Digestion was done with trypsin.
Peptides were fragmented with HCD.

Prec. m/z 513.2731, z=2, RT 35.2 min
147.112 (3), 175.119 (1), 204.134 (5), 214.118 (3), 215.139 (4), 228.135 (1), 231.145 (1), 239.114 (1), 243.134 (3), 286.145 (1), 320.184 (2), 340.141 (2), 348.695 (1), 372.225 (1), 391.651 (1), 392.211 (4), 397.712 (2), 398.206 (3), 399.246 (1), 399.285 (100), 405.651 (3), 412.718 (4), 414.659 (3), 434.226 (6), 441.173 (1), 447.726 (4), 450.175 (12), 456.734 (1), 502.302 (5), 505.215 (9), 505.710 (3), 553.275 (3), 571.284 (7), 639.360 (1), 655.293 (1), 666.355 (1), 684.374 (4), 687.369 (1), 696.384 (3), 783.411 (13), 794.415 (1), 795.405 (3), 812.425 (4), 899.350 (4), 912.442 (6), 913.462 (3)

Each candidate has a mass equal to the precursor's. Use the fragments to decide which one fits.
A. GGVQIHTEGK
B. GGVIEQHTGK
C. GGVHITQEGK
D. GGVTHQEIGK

A fits best.

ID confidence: 99%
Peak identities: 147.112: y1, 204.134: y2, 214.118: b3, 286.145: y5(2+), 397.712: y7-18(2+), 398.206: y7-17(2+), 434.226: y4, 553.275: y5-18, 571.284: y5, 666.355: y6-18, 684.374: y6, 794.415: y7-18, 795.405: y7-17, 812.425: y7